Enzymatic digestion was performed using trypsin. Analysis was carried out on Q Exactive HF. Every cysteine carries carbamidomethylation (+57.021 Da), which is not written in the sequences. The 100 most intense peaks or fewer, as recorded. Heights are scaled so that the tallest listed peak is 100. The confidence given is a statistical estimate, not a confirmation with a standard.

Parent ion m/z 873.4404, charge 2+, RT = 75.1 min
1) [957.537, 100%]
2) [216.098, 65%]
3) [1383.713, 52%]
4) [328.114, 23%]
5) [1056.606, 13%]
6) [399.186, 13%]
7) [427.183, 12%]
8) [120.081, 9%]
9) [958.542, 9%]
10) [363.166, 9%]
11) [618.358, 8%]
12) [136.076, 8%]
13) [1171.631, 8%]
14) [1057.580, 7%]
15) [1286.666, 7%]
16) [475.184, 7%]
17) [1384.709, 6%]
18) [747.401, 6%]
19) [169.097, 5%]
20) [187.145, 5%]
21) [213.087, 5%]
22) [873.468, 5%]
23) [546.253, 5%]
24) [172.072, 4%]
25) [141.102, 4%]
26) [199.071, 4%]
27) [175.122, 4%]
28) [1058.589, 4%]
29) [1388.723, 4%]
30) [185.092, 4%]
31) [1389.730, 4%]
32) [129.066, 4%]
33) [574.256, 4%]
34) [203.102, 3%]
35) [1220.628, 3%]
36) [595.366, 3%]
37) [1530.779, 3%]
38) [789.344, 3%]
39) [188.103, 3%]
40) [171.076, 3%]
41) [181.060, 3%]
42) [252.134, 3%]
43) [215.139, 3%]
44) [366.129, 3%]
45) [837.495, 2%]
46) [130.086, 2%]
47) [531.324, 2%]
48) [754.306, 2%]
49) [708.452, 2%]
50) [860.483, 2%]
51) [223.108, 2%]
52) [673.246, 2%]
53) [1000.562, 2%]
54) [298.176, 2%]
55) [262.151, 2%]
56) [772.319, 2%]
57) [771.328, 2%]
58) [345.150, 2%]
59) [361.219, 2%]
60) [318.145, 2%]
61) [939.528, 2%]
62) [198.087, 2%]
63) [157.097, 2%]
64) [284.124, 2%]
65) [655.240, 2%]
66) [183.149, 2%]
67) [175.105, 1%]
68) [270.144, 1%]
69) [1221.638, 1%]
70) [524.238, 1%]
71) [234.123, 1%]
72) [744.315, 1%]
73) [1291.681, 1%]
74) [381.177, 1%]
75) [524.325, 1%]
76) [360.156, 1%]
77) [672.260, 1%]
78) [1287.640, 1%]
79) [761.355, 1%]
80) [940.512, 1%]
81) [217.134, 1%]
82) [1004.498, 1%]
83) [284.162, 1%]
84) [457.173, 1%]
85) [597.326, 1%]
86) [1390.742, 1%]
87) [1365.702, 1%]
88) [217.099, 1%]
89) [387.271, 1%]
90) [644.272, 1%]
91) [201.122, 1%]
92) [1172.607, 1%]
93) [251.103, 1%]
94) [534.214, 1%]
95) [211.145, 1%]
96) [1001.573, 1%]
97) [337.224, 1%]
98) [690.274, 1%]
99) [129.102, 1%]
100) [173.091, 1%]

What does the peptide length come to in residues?
Residues: 16.

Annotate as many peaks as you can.
175.122  y1
262.151  y2
361.219  y3
531.324  y5
618.358  y6
747.401  y7
860.483  y8
957.537  y9
1056.606  y10
1171.631  y11
1286.666  y12
1383.713  y13
1530.779  y14
216.098  b2
363.166  b3
690.274  b6
789.344  b7
939.528  y9-H2O
940.512  y9-NH3
1365.702  y13-H2O
198.087  b2-H2O
199.071  b2-NH3
672.260  b6-H2O
673.246  b6-NH3
771.328  b7-H2O
772.319  b7-NH3
188.103  a2
183.149  internal PI-CO
185.092  internal PD-CO
211.145  internal PI
213.087  internal PD
328.114  internal PDD
360.156  internal FPD
427.183  internal PDDV
475.184  internal FPDD
524.238  internal PDDVP
597.326  internal PIESGL
120.081  immonium F
217.099  b2 isotope
958.542  y9 isotope
1384.709  y13 isotope

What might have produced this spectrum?
- TNFPDDVPIESGLVSR, probability 0.99

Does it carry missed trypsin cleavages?
No site was missed.

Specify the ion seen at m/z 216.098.
mz=216.098; ion=b2; description=the first 2 residues (TN), charge 1+

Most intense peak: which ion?
The signal at m/z 957.537 corresponds to y9, namely the last 9 residues (PIESGLVSR), charge 1+.